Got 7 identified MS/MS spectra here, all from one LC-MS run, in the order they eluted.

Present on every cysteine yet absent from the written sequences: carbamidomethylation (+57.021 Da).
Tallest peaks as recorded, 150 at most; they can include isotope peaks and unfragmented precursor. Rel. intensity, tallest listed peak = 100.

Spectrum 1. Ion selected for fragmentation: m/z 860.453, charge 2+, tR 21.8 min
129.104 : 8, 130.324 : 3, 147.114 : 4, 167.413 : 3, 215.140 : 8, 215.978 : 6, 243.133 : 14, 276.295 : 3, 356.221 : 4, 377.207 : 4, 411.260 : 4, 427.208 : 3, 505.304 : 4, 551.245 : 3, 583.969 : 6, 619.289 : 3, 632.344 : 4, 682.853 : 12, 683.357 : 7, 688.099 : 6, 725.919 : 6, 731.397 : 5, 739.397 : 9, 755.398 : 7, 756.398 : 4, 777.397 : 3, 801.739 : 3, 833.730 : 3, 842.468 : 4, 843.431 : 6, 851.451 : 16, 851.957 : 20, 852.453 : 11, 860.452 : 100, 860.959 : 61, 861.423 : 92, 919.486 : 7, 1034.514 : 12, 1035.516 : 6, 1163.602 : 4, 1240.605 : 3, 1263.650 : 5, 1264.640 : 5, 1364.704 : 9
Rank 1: ELITTKDTSPEKTEK
Probability correct: 0.99
Protein: Microtubule-associated protein 2 (Map2, P20357); Protein positions: 1005-1019; Measured neutral mass: 1718.891 Da
Annotation: 851.957 (precursor-NH3^2+) | 851.451 (precursor-H2O^2+) | 243.133 (b2) | 682.853 (y12^2+) | 1034.514 (y9) | 852.453 (precursor-NH3^2+ 13C) | 1364.704 (y12) | 739.397 (y13^2+) | 129.104 (y1-H2O) | 215.140 (a2) | 683.357 (y12^2+ 13C) | 919.486 (y8) | 1035.516 (y9 13C) | 1263.650 (y11) | 731.397 (y6) | 147.114 (y1) | 377.207 (y3) | 356.221 (b3) | 505.304 (y4)

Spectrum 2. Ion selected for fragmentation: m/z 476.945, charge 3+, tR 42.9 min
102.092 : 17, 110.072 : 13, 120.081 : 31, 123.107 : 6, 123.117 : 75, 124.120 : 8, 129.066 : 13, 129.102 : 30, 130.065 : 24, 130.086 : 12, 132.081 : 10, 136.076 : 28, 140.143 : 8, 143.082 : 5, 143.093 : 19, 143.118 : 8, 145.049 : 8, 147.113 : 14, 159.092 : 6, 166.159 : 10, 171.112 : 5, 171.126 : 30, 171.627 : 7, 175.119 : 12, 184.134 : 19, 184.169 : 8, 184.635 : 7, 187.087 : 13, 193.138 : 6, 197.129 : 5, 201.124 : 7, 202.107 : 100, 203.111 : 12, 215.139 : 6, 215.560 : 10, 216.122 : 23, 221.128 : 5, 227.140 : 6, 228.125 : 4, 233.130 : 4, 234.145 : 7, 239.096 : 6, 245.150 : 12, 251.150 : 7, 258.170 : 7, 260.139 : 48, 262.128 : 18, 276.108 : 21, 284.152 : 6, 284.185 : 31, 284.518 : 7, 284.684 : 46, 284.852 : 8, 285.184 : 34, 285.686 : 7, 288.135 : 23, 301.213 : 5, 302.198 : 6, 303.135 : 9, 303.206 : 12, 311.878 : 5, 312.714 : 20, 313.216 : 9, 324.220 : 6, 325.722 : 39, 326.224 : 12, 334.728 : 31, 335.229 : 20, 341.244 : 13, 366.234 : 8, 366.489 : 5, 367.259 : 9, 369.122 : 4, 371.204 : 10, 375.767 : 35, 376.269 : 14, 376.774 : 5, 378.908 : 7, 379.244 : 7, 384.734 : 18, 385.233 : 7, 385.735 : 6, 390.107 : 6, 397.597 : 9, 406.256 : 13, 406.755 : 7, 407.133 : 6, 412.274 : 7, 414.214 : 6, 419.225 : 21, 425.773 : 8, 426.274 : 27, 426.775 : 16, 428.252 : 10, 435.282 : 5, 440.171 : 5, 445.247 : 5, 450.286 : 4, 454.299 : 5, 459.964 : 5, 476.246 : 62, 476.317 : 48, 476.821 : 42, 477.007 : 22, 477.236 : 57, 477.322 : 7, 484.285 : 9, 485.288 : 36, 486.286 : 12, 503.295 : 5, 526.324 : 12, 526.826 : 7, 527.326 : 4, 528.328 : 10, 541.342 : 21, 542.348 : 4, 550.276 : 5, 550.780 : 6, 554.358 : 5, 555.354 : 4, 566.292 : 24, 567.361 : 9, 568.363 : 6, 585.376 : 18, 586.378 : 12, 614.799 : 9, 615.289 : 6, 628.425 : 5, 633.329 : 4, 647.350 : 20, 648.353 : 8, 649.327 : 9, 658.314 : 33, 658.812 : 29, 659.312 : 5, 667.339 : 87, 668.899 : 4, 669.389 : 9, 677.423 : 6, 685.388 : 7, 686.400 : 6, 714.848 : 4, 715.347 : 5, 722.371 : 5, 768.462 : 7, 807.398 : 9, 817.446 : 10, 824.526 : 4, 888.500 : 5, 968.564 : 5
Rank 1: KELGIAGLYLHSK
Probability correct: 0.90
Measured neutral mass: 1427.813 Da
Annotation: 129.102 (y1-H2O) | 136.076 (immonium Y) | 541.342 (b5) | 647.350 (y5) | 147.113 (y1) | 110.072 (immonium H) | 130.086 (y1-NH3) | 371.204 (y3) | 817.446 (y7) | 428.252 (b4) | 484.285 (y4) | 669.389 (b7) | 648.353 (y5 13C) | 234.145 (y2) | 888.500 (y8) | 542.348 (b5 13C)

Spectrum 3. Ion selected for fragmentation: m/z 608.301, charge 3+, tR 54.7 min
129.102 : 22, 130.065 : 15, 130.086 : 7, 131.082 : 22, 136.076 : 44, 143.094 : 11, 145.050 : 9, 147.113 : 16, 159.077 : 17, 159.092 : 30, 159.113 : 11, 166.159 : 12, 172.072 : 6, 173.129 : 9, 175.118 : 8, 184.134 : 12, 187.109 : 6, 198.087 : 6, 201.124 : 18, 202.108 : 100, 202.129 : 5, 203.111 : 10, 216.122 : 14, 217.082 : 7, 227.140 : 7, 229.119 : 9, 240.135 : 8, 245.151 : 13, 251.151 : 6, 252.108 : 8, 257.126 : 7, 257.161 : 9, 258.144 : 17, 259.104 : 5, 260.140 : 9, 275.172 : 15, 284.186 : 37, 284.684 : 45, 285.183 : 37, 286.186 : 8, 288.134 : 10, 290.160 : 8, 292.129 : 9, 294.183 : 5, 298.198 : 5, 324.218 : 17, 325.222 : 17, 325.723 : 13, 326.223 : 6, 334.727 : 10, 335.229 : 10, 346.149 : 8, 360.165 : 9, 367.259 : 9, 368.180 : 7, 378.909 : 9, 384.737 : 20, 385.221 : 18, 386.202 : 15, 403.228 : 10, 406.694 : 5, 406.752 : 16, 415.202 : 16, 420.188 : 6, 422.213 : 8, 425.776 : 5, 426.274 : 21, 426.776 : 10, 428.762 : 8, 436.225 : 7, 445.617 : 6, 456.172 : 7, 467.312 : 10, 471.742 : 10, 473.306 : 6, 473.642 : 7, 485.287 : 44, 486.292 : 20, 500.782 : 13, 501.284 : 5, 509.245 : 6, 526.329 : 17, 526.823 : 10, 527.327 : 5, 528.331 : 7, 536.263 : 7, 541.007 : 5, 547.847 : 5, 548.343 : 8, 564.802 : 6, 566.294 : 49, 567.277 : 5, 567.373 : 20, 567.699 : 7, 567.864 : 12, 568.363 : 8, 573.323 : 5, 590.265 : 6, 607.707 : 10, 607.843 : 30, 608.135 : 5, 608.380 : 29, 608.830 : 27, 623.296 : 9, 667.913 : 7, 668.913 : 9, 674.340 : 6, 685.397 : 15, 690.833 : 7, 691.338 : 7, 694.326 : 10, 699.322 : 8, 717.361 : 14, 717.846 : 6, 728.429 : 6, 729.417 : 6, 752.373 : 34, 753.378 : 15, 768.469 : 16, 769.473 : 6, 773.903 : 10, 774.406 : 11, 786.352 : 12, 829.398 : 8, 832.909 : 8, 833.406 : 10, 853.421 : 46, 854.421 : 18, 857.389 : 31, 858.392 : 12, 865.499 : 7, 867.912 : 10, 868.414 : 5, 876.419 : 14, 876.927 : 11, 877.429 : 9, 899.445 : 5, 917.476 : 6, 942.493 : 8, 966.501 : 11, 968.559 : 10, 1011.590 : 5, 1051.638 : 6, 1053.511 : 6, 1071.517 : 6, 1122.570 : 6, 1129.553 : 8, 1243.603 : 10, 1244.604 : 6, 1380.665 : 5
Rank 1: ASGNIHNYLTWYQQK
Probability correct: 0.99
Protein: LC protein (LC, A0A0C6EL31); Protein positions: 45-59; Measured neutral mass: 1821.881 Da
Annotation: 566.294 (y4) | 853.421 (y6) | 136.076 (immonium Y) | 752.373 (y5) | 857.389 (b8) | 159.092 (immonium W) | 131.082 (a2) | 129.102 (y1-H2O) | 385.221 (y3-H2O) | 854.421 (y6 13C) | 258.144 (y2-NH3) | 159.077 (b2) | 147.113 (y1) | 386.202 (y3-NH3) | 753.378 (y5 13C) | 275.172 (y2) | 876.419 (y14^2+) | 858.392 (b8 13C) | 966.501 (y7) | 876.927 (y14^2+ 13C) | 1243.603 (y9) | 833.406 (y13^2+ 13C) | 694.326 (b7) | 403.228 (y3) | 867.912 (y14-NH3^2+) | 257.161 (y2-H2O) | 877.429 (y14^2+ 13C2) | 1129.553 (y8) | 422.213 (int GNIH) | 829.398 (a8) | 832.909 (y13^2+) | 130.086 (y1-NH3) | 691.338 (y10^2+ 13C) | 536.263 (b10^2+) | 368.180 (y5-NH3^2+) | 690.833 (y10^2+) | 1244.604 (y9 13C) | 1071.517 (b10) | 420.188 (b8-H2O^2+) | 1053.511 (b10-H2O) | 198.087 (b3-H2O) | 1380.665 (y10) | 868.414 (y14-NH3^2+ 13C) | 259.104 (int SGN)

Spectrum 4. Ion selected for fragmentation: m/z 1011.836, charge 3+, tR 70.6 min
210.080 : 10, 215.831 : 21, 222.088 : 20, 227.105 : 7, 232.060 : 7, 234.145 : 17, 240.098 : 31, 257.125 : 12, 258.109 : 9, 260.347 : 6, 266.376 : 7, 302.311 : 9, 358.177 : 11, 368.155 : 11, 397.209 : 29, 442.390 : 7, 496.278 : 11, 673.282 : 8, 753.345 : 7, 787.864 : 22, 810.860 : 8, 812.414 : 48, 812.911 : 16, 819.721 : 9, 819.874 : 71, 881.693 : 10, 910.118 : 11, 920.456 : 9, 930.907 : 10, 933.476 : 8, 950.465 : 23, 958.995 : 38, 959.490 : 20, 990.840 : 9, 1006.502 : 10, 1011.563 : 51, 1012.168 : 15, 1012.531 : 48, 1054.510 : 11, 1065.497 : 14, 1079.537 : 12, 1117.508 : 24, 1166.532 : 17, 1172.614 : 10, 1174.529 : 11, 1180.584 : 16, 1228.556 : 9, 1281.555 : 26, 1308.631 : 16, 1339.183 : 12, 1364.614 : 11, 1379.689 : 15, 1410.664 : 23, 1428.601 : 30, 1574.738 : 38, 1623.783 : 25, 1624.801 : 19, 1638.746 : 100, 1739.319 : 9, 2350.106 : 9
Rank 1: DLQGM[Oxidation]EGEKLPPVPFAQTFGTNLEDRK
Probability correct: 0.90
Protein: Microtubule-associated protein 2 (Map2, P20357); Protein positions: 210-236; Measured neutral mass: 3032.486 Da
Annotation: 812.414 (y14^2+) | 958.995 (y17^2+) | 1623.783 (y14) | 1117.508 (b10) | 1410.664 (b13) | 950.465 (y17-NH3^2+) | 959.490 (y17^2+ 13C) | 1308.631 (y11) | 1180.584 (y10) | 812.911 (y14^2+ 13C) | 1379.689 (y12) | 1079.537 (y9) | 1339.183 (y24^2+) | 1172.614 (y21^2+)

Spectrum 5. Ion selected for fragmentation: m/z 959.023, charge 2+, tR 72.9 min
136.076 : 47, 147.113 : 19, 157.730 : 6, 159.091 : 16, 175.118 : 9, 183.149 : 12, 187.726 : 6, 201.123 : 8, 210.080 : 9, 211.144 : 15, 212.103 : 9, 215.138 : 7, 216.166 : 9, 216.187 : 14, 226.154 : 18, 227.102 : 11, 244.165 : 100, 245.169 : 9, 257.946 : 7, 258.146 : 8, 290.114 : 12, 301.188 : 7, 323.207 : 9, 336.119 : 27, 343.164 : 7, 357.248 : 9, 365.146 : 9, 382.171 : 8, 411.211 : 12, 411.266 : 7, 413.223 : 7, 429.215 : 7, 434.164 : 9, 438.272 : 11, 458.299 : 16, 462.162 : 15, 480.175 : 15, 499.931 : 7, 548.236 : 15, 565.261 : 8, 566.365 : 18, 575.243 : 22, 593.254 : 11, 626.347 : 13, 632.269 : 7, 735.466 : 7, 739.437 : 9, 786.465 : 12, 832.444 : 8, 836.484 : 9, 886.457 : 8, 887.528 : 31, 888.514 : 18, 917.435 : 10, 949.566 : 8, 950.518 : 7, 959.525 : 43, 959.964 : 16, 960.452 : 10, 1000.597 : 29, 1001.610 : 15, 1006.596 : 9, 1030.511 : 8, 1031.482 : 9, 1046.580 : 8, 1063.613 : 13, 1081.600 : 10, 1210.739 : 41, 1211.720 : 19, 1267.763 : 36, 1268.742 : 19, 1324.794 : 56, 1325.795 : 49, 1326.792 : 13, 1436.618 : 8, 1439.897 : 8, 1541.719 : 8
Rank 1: GSYGDLGGPIITTQVTIPK
Probability correct: 0.99
Protein: Heterogeneous nuclear ribonucleoprotein K (Hnrnpk, P61979); Protein positions: 378-396; Measured neutral mass: 1916.031 Da
Annotation: 244.165 (y2) | 1324.794 (y13) | 1325.795 (y13 13C) | 136.076 (immonium Y) | 1210.739 (y11) | 1267.763 (y12) | 887.528 (y8) | 1000.597 (y9) | 336.119 (int YGD) | 575.243 (b6-H2O) | 147.113 (y1) | 226.154 (y2-H2O) | 458.299 (y4) | 480.175 (b5) | 211.144 (int PI) | 462.162 (b5-H2O) | 1326.792 (y13 13C2) | 290.114 (b3-H2O) | 183.149 (int PI-CO) | 786.465 (y7) | 593.254 (b6) | 917.435 (b10) | 212.103 (int GGP) | 365.146 (b4) | 245.169 (y2 13C) | 357.248 (y3) | 565.261 (a6) | 1030.511 (b11) | 201.123 (int VT) | 632.269 (b7-H2O) | 215.138 (int IT) | 343.164 (int GDLG) | 950.518 (precursor-NH3^2+)

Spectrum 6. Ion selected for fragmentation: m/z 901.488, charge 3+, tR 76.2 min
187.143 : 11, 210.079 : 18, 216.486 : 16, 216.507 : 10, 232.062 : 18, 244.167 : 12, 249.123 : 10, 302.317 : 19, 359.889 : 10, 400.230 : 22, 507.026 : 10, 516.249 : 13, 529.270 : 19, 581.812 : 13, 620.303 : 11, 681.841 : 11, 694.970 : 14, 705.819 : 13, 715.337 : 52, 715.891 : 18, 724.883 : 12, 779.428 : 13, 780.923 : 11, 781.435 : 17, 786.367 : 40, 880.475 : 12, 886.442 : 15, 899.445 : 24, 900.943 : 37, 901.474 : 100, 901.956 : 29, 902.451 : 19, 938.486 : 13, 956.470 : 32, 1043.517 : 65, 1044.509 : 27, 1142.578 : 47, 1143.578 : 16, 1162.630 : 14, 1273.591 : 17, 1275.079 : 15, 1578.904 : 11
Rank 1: TIEGLRGPPPSGIATLVSGIAGEEPQR
Probability correct: 0.90
Protein: Dynactin subunit 1 (Dctn1, O08788); Protein positions: 1044-1070; Measured neutral mass: 2701.442 Da
Annotation: 1043.517 (y10) | 715.337 (y6) | 1142.578 (y11) | 786.367 (y7) | 956.470 (y9) | 899.445 (y8) | 400.230 (y3) | 529.270 (y4) | 715.891 (b15-NH3^2+) | 1143.578 (y11 13C) | 1162.630 (b12) | 938.486 (y9-H2O) | 581.812 (b12^2+) | 187.143 (a2) | 780.923 (b16^2+)

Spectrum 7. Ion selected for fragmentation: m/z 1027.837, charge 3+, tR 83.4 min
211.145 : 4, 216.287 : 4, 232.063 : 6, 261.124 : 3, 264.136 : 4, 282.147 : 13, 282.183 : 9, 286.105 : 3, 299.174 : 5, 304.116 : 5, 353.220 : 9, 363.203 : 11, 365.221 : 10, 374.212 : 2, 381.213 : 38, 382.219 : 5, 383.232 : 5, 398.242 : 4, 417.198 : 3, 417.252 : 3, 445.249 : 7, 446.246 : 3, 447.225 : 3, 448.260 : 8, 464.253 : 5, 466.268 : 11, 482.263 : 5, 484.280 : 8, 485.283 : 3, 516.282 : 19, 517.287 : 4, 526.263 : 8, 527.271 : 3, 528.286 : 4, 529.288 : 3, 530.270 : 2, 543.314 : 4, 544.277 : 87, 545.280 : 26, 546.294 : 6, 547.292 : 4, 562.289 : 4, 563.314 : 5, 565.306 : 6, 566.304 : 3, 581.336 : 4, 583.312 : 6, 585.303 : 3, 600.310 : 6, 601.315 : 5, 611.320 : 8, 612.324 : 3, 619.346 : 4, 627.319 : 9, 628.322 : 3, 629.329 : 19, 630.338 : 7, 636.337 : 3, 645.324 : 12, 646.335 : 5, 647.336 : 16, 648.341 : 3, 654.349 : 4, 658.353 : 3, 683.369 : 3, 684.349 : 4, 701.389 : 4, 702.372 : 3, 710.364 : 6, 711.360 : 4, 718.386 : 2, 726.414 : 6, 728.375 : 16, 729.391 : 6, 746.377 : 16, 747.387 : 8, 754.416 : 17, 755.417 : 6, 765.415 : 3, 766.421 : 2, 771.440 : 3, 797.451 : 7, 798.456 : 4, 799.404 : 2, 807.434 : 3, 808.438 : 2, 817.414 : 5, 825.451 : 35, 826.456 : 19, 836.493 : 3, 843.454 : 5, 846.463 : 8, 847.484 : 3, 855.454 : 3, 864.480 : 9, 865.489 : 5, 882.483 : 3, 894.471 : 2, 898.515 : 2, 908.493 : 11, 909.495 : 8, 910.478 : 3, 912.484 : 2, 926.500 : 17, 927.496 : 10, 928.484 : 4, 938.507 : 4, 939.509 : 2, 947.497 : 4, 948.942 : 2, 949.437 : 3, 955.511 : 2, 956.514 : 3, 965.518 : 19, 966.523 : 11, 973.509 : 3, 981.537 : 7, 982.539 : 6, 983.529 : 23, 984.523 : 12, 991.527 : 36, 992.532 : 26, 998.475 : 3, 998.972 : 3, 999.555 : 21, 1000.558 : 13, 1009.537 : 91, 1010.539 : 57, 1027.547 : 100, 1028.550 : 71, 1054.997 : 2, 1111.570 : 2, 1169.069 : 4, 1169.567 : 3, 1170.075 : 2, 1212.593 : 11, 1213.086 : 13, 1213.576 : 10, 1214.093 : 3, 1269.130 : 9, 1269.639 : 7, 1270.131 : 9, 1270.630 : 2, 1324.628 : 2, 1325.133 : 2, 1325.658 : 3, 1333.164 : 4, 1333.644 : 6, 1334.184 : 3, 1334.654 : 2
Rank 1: SDTLQISDLLVSESREEFVETCPGELK
Probability correct: 0.90
Protein: Microtubule-associated protein 2 (Map2, P20357); Protein positions: 1258-1284; Measured neutral mass: 3080.489 Da
Annotation: 1213.086 (y21^2+ 13C) | 1212.593 (y21^2+) | 1270.131 (y22^2+ 13C2) | 1269.130 (y22^2+) | 1269.639 (y22^2+ 13C) | 304.116 (b3) | 543.314 (y5) | 1169.069 (y20^2+) | 1333.164 (y23^2+) | 949.437 (y16^2+ 13C) | 998.972 (y17^2+ 13C) | 658.353 (b6) | 1169.567 (y20^2+ 13C) | 286.105 (b3-H2O) | 998.475 (y17^2+) | 417.198 (b4) | 948.942 (y16^2+) | 1270.630 (y22^2+ 13C3) | 1111.570 (y19^2+) | 1170.075 (y20^2+ 13C2)

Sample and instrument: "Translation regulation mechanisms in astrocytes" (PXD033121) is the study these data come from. The sample under study is from Mus musculus. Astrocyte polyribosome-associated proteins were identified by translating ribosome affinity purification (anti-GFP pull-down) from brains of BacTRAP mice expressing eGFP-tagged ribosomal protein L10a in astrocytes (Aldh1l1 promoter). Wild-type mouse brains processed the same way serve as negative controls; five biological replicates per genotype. Proteins were proteolysed with trypsin. Instrument = Q Exactive HF; fragmentation = HCD.